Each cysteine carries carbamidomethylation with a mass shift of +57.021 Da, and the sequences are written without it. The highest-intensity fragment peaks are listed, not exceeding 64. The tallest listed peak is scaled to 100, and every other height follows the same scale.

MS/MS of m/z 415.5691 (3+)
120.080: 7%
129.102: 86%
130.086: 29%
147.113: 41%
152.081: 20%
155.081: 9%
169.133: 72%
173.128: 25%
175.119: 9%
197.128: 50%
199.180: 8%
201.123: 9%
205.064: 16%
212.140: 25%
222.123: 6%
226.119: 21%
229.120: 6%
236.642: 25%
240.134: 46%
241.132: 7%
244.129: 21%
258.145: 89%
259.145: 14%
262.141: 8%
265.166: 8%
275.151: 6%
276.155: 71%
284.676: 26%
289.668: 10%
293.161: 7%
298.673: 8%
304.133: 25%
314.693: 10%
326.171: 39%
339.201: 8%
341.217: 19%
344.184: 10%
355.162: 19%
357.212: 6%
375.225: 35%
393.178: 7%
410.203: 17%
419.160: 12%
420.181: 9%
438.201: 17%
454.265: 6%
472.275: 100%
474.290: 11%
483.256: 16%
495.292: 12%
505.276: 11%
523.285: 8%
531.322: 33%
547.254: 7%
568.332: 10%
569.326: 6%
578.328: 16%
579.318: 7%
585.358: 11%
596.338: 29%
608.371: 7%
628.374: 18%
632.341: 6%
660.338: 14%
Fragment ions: y1-H2O (129.10) | y1-NH3 (130.09) | y1 (147.11) | int. PV-CO (169.13) | int. PV (197.13) | int. VE-CO (201.12) | b2 (205.06) | int. VE (229.12) | y4^2+ (236.64) | b3-CH4SO (240.13) | int. DK (244.13) | y2-H2O (258.15) | y2 (276.16) | b3 (304.13) | int. PVE (326.17) | y6-NH3^2+ (341.22) | b4-CH4SO (355.16) | y3-H2O (357.21) | y3 (375.23) | b4 (419.16) | y4-H2O (454.27) | y4 (472.28) | b5-CH4SO (483.26) | b5 (547.25) | y5-NH3 (568.33) | y5 (585.36) | b6-CH4SO (596.34) | a6 (632.34) | b6 (660.34)
Proposed peptide: M(ox)GVDKIIPVEK 99%
Mods: oxidation on M1
Elemental formula: C55H97N13O17S
Theoretical neutral mass: 1243.6846 Da
Precursor error: +0.7 ppm
Bond coverage: 9 of 10
Protein match: Microtubule-associated protein RP/EB family member 3 (Mapre3, Q6PER3)
Protein positions: 85-95
Organism: Mus musculus
Observed mass: 1243.685 Da
Residues whose order the peaks leave open: M1-G2

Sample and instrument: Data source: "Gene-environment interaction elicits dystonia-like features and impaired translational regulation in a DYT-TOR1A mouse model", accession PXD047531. Sample source (organism): Mus musculus. The sample was digested using trypsin. The instrument was Orbitrap Fusion, and the fragmentation method was HCD.